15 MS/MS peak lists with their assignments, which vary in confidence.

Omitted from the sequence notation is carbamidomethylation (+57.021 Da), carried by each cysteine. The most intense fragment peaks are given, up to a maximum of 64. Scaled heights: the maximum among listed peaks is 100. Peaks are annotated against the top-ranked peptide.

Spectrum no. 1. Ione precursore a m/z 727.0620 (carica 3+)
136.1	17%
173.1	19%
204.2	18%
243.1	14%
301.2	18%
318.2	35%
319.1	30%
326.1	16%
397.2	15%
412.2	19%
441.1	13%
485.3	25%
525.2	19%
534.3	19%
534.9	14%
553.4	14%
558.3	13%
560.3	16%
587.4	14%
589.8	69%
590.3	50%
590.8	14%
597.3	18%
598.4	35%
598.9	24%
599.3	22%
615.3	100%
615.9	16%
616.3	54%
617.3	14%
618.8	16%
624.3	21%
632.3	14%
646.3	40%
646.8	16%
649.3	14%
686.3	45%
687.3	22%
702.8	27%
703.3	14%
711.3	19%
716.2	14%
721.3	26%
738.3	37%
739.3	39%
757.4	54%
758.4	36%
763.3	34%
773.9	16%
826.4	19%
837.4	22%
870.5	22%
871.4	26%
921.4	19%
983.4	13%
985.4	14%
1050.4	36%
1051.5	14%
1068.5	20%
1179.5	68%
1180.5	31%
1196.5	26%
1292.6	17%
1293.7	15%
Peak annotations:
204.2 → y2
318.2 → y3
615.3 → y6
686.3 → y7
757.4 → y8
870.5 → y9
983.4 → y10
534.3 → b9^2+
1196.5 → b10
598.9 → b10^2+
597.3 → y6-H2O
441.1 → b4-NH3
711.3 → b6-NH3
921.4 → b8-NH3
1050.4 → b9-NH3
589.8 → b10-H2O^2+
1292.6 → b11-NH3
646.3 → b11-H2O^2+
702.8 → b12-H2O^2+
773.9 → b14-H2O^2+
301.2 → a3
721.3 → prec-H2O^3+
687.3 → y7 M+1
1051.5 → b9-NH3 M+1
1293.7 → b11-NH3 M+1
Rank 1: QSLENRPLEELLAAPSINGK [fairly high, 90%]
Monoisotopic mass: 2178.1644 Da | Precursor mass error: -0.1 ppm | Backbone bonds with an ion: 8 of 19 | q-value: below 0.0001 | Residues the ladder does not order: Q1-E9, P15-I17, G19-K20

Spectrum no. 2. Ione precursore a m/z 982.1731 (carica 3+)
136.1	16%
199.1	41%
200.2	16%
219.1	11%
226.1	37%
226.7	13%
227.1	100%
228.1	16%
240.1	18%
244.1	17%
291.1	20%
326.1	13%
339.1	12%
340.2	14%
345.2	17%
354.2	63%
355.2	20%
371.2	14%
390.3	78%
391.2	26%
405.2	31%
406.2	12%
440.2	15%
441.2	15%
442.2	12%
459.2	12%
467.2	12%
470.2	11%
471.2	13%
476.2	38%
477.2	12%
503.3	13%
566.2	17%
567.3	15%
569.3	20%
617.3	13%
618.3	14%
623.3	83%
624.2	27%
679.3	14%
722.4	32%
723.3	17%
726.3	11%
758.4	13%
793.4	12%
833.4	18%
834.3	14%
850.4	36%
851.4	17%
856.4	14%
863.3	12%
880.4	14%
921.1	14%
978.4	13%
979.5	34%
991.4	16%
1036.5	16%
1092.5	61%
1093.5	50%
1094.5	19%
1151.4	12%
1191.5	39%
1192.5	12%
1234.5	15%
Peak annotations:
291.1 → y3
405.2 → y4
476.2 → y5
623.3 → y6
722.4 → y7
850.4 → y8
979.5 → y9
1092.5 → y10
1191.5 → y11
227.1 → b2
390.3 → b3
503.3 → b4
856.4 → b7
459.2 → y5-NH3
833.4 → y8-NH3
199.1 → a2
136.1 → Y immonium
391.2 → b3 M+1
406.2 → y4 M+1
477.2 → y5 M+1
624.2 → y6 M+1
723.3 → y7 M+1
851.4 → y8 M+1
1093.5 → y10 M+1
1192.5 → y11 M+1
Rank 1: IIYLPQQPDLNENNTVLEQVFANSGK [high, 99%]
Monoisotopic mass: 2943.4978 Da | Precursor mass error: -0.1 ppm | Backbone bonds with an ion: 13 of 25 | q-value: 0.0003 | Residues the ladder does not order: P5-Q7, P8-T15, S24-K26

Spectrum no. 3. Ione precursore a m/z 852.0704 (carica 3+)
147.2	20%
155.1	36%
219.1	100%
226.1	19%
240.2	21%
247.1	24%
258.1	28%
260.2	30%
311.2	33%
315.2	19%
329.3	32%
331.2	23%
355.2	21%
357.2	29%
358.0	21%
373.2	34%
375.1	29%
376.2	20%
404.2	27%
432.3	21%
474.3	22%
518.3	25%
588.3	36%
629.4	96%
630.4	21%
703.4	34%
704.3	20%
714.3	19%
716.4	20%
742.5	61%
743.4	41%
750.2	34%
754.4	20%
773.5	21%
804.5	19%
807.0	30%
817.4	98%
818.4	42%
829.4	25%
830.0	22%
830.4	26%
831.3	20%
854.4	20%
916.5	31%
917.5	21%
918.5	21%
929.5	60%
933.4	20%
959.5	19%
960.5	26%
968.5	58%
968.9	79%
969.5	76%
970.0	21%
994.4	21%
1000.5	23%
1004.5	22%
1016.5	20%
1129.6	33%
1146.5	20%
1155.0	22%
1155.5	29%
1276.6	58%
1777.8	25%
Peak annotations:
147.2 → y1
260.2 → y2
373.2 → y3
474.3 → y4
804.5 → y7
933.4 → y8
1004.5 → y9
968.9 → y17^2+
1155.0 → y20^2+
247.1 → b2
375.1 → b3
355.2 → y3-H2O
916.5 → y8-NH3
959.5 → y17-H2O^2+
357.2 → b3-H2O
219.1 → a2
917.5 → y8-NH3 M+1
Rank 1: M[Oxidation]VQEDPSFRVETDAESNETIIK [high, 98%]
Monoisotopic mass: 2553.1905 Da | Precursor mass error: -0.4 ppm | Backbone bonds with an ion: 10 of 21 | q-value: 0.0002 | Residues the ladder does not order: M1-V2, E4-D5, P6-D13, S16-E18

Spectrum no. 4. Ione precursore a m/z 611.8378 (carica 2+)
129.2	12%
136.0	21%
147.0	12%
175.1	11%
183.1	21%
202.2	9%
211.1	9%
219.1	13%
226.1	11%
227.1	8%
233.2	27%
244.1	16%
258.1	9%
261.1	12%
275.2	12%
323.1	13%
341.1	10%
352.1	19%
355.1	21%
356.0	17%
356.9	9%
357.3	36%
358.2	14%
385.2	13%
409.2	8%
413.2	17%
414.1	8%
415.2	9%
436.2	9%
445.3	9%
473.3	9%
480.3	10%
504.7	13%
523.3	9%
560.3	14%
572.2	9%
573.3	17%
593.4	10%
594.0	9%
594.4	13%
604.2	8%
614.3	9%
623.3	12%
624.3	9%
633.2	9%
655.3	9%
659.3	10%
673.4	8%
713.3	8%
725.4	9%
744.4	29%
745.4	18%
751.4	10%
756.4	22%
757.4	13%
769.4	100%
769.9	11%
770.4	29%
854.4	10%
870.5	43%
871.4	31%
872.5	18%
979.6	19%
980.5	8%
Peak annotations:
147.0 → y1
357.3 → y3
573.3 → y5
769.4 → y7
385.2 → y7^2+
979.6 → y9
244.1 → b2
341.1 → b3
751.4 → b7
226.1 → b2-H2O
323.1 → b3-H2O
436.2 → b4-H2O
980.5 → y9 M+1
Rank 1: ENPLPVTDPIK [high, 99%]
Monoisotopic mass: 1221.6605 Da | Precursor mass error: +0.4 ppm | Backbone bonds with an ion: 7 of 10 | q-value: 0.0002 | Residues the ladder does not order: E1-N2, P5-V6, P9-I10

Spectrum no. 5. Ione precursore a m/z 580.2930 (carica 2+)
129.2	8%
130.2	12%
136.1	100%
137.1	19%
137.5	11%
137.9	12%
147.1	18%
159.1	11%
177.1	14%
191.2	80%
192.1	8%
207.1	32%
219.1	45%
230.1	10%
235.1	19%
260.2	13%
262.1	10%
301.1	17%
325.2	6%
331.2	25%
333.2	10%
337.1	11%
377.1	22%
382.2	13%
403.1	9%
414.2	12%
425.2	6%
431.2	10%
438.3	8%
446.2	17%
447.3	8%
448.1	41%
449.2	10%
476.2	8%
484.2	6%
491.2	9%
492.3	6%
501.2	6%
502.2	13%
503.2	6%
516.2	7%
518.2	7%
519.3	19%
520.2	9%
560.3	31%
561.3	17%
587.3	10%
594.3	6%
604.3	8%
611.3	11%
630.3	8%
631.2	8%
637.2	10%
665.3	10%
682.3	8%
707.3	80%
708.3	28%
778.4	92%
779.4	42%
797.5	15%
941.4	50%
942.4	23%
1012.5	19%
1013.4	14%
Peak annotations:
147.1 → y1
260.2 → y2
331.2 → y3
446.2 → y4
560.3 → y5
707.3 → y6
778.4 → y7
941.4 → y8
1012.5 → y9
219.1 → b2
382.2 → b3
191.2 → a2
425.2 → a4
136.1 → Y immonium
708.3 → y6 M+1
779.4 → y7 M+1
942.4 → y8 M+1
Rank 1: FAYAFNDAIK [high, 99%]
Monoisotopic mass: 1158.5710 Da | Precursor mass error: +0.4 ppm | Backbone bonds with an ion: 9 of 9 | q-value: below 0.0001 | Residues the ladder does not order: none

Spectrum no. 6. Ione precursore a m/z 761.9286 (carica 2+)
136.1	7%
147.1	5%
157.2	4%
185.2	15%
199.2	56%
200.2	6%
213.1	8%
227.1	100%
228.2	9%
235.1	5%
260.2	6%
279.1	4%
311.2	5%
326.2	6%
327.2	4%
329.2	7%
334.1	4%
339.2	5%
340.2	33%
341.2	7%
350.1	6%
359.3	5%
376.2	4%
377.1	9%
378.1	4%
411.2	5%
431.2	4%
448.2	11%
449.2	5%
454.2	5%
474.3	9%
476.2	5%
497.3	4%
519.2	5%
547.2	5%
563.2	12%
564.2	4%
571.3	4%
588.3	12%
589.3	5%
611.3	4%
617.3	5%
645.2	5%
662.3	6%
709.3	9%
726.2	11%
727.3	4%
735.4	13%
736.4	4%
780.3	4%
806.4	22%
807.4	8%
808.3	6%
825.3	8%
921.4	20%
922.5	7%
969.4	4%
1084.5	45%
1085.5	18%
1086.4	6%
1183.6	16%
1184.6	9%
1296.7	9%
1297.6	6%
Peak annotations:
147.1 → y1
260.2 → y2
359.3 → y3
474.3 → y4
588.3 → y5
735.4 → y6
806.4 → y7
921.4 → y8
1084.5 → y9
1183.6 → y10
1296.7 → y11
227.1 → b2
340.2 → b3
571.3 → y5-NH3
199.2 → a2
411.2 → a4
136.1 → Y immonium
589.3 → y5 M+1
736.4 → y6 M+1
807.4 → y7 M+1
922.5 → y8 M+1
1085.5 → y9 M+1
1184.6 → y10 M+1
1297.6 → y11 M+1
Rank 1: ILLVYDAFNDVIK [high, 99%]
Monoisotopic mass: 1521.8443 Da | Precursor mass error: -1.1 ppm | Backbone bonds with an ion: 11 of 12 | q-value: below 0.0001 | Residues the ladder does not order: none

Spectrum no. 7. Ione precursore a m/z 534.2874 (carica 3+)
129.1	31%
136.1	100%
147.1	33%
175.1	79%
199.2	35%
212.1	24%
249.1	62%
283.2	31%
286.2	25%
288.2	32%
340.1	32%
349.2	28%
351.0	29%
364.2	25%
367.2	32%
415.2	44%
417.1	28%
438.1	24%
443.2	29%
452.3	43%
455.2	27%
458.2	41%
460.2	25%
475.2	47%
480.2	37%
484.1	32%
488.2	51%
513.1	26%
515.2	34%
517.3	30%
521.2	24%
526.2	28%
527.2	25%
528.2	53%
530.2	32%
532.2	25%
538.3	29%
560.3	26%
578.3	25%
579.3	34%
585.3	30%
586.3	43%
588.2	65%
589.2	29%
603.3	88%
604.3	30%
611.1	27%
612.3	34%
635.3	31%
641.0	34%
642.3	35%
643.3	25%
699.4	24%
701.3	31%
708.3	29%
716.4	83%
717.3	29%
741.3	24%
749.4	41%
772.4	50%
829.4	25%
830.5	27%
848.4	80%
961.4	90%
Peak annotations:
175.1 → y1
475.2 → y4
603.3 → y5
716.4 → y6
829.4 → y7
415.2 → y7^2+
517.3 → b4
588.2 → b5
701.3 → b6
772.4 → b7
443.2 → b8^2+
286.2 → y2-H2O
699.4 → y6-NH3
560.3 → a5
528.2 → prec-H2O^3+
589.2 → b5 M+1
604.3 → y5 M+1
717.3 → y6 M+1
Rank 1: LM[Oxidation]QQAIAILQGNER [high, 99%]
Monoisotopic mass: 1599.8403 Da | Precursor mass error: +0.1 ppm | Backbone bonds with an ion: 8 of 13 | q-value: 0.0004 | Residues the ladder does not order: L1-Q4, G11-E13

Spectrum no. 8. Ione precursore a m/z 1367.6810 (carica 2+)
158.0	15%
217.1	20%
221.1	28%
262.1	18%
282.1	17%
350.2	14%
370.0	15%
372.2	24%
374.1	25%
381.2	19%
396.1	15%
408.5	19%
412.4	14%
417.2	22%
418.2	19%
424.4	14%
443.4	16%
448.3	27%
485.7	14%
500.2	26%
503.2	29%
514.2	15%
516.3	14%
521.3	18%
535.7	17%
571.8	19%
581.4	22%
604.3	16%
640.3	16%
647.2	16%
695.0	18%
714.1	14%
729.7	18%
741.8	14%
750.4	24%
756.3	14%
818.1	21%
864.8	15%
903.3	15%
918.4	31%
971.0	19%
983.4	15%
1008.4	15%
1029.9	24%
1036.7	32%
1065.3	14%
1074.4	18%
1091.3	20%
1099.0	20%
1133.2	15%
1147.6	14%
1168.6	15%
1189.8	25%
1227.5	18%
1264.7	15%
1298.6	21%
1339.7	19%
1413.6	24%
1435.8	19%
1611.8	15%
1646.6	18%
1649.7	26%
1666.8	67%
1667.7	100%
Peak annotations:
1227.5 → y10
1298.6 → y11
1666.8 → y15
1649.7 → y15-NH3
1036.7 → y18-H2O^2+
217.1 → b2-H2O
903.3 → b8-H2O
1147.6 → b10-H2O
Rank 1: FSVLTPFEFPTGLAFYNNLNTGER [low, 60%]

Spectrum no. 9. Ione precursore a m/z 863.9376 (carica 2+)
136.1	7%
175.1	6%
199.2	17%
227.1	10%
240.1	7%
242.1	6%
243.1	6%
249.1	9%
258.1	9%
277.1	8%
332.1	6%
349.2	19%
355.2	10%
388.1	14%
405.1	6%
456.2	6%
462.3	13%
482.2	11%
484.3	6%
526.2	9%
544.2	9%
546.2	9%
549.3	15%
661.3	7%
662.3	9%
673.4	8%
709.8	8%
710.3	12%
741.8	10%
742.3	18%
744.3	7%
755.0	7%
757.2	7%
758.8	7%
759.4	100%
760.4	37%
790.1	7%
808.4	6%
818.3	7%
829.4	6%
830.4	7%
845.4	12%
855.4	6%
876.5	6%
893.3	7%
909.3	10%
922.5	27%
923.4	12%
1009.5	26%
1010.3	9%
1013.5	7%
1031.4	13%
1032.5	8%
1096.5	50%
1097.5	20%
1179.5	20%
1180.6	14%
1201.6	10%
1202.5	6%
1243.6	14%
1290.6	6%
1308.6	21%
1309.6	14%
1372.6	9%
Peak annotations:
175.1 → y1
349.2 → y3
462.3 → y4
549.3 → y5
662.3 → y6
759.4 → y7
922.5 → y8
1009.5 → y9
1096.5 → y10
1243.6 → y11
1372.6 → y12
227.1 → b2
355.2 → b3
484.3 → b4
332.1 → y3-NH3
741.8 → y13-H2O^2+
199.2 → a2
456.2 → a4
136.1 → Y immonium
760.4 → y7 M+1
923.4 → y8 M+1
1097.5 → y10 M+1
Rank 1: LLQEM[Oxidation]SSYPLSLSSR [high, 99%]
Monoisotopic mass: 1725.8607 Da | Precursor mass error: -0.1 ppm | Backbone bonds with an ion: 12 of 14 | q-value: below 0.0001 | Residues the ladder does not order: none

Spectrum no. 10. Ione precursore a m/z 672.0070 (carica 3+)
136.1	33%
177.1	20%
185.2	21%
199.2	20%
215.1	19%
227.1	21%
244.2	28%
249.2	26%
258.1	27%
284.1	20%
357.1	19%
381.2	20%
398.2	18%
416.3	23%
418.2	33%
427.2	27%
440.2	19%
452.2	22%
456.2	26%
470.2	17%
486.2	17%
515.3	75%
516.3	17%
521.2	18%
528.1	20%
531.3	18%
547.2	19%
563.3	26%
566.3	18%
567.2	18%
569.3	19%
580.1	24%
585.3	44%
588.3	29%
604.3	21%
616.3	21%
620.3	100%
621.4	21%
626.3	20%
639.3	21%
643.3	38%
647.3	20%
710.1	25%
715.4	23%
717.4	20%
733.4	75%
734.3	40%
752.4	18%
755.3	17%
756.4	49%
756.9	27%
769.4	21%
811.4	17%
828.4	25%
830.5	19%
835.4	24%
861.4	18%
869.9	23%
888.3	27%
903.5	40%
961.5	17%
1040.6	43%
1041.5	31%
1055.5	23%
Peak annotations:
418.2 → y4
515.3 → y5
258.1 → y5^2+
643.3 → y6
756.4 → y7
903.5 → y8
452.2 → y8^2+
1040.6 → y9
521.2 → y9^2+
756.9 → y13^2+
869.9 → y15^2+
861.4 → b7
244.2 → y2-H2O
626.3 → y6-NH3
249.2 → a2
136.1 → Y immonium
516.3 → y5 M+1
1041.5 → y9 M+1
Rank 1: IYPEDNEIHFIQPGVSR [high, 99%]
Monoisotopic mass: 2012.9956 Da | Precursor mass error: +1.8 ppm | Backbone bonds with an ion: 9 of 16 | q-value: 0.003 | Residues the ladder does not order: I1-Y2, P3-E4, D5-E7, G14-R17

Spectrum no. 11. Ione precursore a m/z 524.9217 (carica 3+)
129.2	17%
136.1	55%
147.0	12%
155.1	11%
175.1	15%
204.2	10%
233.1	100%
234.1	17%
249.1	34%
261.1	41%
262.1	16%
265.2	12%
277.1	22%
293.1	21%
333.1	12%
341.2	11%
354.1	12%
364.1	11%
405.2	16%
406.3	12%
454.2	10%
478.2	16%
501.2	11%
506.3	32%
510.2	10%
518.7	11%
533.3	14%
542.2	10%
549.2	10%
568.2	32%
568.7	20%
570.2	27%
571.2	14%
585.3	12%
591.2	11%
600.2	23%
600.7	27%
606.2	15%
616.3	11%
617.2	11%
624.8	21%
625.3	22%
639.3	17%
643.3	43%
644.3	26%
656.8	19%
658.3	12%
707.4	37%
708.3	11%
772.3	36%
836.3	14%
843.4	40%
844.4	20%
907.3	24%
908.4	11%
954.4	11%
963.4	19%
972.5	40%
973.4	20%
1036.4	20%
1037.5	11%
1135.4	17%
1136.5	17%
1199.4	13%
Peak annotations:
175.1 → y1
570.2 → y4
707.4 → y5
354.1 → y5^2+
836.3 → y6
907.3 → y7
454.2 → y7^2+
1036.4 → y8
518.7 → y8^2+
1199.4 → y9
600.2 → y9^2+
656.8 → y10^2+
261.1 → b2
233.1 → a2
136.1 → Y immonium
708.3 → y5 M+1
908.4 → y7 M+1
1037.5 → y8 M+1
Rank 1: IFLYEAEHTFM[Oxidation]R [high, 99%]
Monoisotopic mass: 1571.7443 Da | Precursor mass error: -0.6 ppm | Backbone bonds with an ion: 8 of 11 | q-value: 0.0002 | Residues the ladder does not order: I1-F2, T9-M11

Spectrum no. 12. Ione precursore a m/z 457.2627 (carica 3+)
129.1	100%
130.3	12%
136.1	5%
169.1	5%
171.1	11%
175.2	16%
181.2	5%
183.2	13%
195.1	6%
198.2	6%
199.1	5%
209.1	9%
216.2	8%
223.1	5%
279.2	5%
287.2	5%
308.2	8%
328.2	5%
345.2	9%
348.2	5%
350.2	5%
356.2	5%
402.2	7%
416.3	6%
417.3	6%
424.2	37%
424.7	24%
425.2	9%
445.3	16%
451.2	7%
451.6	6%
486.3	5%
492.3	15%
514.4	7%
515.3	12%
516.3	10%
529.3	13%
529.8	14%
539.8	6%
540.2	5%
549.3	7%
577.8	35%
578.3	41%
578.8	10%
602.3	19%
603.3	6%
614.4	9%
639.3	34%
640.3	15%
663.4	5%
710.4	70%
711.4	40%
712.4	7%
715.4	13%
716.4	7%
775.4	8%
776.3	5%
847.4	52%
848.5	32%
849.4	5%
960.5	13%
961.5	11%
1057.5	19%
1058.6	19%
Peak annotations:
175.2 → y1
345.2 → y3
492.3 → y4
639.3 → y5
710.4 → y6
847.4 → y7
424.2 → y7^2+
960.5 → y8
1057.5 → y9
529.8 → y9^2+
578.3 → y10^2+
216.2 → b2
328.2 → y3-NH3
198.2 → b2-H2O
451.2 → prec-H2O^3+
640.3 → y5 M+1
711.4 → y6 M+1
848.5 → y7 M+1
Rank 1: SKPPIHAFFLGR [high, 99%]
Monoisotopic mass: 1368.7666 Da | Precursor mass error: -0.3 ppm | Backbone bonds with an ion: 9 of 11 | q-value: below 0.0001 | Residues the ladder does not order: S1-K2, L10-G11

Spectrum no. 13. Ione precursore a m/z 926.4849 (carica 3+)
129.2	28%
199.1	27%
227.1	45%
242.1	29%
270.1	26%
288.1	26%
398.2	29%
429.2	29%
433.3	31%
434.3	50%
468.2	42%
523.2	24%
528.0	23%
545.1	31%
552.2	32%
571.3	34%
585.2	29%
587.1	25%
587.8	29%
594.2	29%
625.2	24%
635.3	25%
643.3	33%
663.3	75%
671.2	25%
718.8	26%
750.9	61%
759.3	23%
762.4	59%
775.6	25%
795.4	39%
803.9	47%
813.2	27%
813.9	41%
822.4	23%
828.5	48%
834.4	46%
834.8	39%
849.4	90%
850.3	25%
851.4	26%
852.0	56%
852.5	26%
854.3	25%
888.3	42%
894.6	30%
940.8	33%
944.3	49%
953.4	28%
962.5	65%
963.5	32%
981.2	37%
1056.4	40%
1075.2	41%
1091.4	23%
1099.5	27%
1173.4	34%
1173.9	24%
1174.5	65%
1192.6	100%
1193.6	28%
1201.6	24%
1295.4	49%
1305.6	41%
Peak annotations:
434.3 → y4
663.3 → y6
762.4 → y7
849.4 → y8
962.5 → y9
1091.4 → y10
1192.6 → y11
1305.6 → y12
227.1 → b2
468.2 → b4
1056.4 → b10
129.2 → y1-H2O
1099.5 → b21-H2O^2+
199.1 → a2
850.3 → y8 M+1
963.5 → y9 M+1
1193.6 → y11 M+1
Rank 1: LILQTSSSPENSSQLTELSVTQSLSK [fairly high, 90%]
Monoisotopic mass: 2776.4342 Da | Precursor mass error: -0.5 ppm | Backbone bonds with an ion: 11 of 25 | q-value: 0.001 | Residues the ladder does not order: L3-Q4, T5-E10, N11-Q14, T21-Q22, S23-K26

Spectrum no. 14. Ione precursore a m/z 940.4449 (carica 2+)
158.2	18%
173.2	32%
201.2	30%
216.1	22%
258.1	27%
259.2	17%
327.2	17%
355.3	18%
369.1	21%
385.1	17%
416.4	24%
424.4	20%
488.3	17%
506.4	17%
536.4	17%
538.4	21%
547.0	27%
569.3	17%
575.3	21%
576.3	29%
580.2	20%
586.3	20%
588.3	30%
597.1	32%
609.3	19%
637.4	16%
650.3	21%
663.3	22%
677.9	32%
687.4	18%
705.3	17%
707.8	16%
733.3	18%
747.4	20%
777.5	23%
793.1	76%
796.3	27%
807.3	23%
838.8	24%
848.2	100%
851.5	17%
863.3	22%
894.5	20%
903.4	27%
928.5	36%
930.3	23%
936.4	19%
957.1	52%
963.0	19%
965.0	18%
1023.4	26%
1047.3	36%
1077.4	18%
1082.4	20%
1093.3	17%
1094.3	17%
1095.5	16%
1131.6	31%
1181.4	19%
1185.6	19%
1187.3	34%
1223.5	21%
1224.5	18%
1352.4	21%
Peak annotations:
575.3 → y4
1094.3 → y8
1223.5 → y9
201.2 → b2
1047.3 → b9
258.1 → y2-NH3
930.3 → y7-NH3
1077.4 → y8-NH3
173.2 → a2
1224.5 → y9 M+1
Rank 1: SLISQQEFNEENWQK [fairly high, 90%]
Monoisotopic mass: 1878.8748 Da | Precursor mass error: +0.2 ppm | Backbone bonds with an ion: 5 of 14 | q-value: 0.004 | Residues the ladder does not order: S1-L2, I3-Q6, F8-N9, N12-K15

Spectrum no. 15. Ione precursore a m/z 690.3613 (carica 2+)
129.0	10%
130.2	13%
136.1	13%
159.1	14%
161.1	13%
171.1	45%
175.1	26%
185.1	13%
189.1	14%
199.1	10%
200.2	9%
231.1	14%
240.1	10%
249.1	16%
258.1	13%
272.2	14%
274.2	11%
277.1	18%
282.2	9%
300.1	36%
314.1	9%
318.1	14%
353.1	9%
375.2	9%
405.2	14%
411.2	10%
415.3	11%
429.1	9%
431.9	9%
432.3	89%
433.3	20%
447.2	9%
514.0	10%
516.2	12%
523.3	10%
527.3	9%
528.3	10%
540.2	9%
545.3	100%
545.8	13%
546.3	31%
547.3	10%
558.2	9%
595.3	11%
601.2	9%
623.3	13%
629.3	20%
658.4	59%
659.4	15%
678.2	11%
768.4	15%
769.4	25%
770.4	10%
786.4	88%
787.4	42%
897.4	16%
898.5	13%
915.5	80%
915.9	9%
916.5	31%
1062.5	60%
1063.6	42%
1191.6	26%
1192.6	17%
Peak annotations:
175.1 → y1
274.2 → y2
375.2 → y3
432.3 → y4
545.3 → y5
658.4 → y6
786.4 → y7
915.5 → y8
1062.5 → y9
1191.6 → y10
189.1 → b2
318.1 → b3
527.3 → y5-H2O
528.3 → y5-NH3
768.4 → y7-H2O
769.4 → y7-NH3
897.4 → y8-H2O
171.1 → b2-H2O
300.1 → b3-H2O
447.2 → b4-H2O
161.1 → a2
433.3 → y4 M+1
659.4 → y6 M+1
770.4 → y7-NH3 M+1
787.4 → y7 M+1
1063.6 → y9 M+1
1192.6 → y10 M+1
Rank 1: STEFEQILGTVR [high, 99%]
Monoisotopic mass: 1378.7092 Da | Precursor mass error: -0.9 ppm | Backbone bonds with an ion: 10 of 11 | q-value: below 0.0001 | Residues the ladder does not order: S1-T2

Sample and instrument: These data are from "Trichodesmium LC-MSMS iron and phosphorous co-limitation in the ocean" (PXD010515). The sample was prepared from Trichodesmium erythraeum IMS101. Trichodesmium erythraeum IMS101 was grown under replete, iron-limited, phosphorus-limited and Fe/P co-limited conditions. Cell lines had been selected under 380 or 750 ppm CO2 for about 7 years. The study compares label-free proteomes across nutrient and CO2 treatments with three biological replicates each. Digestion was done with trypsin. These spectra were measured on Orbitrap Fusion. Low-resolution MS/MS; allow 0.5 m/z on fragment masses.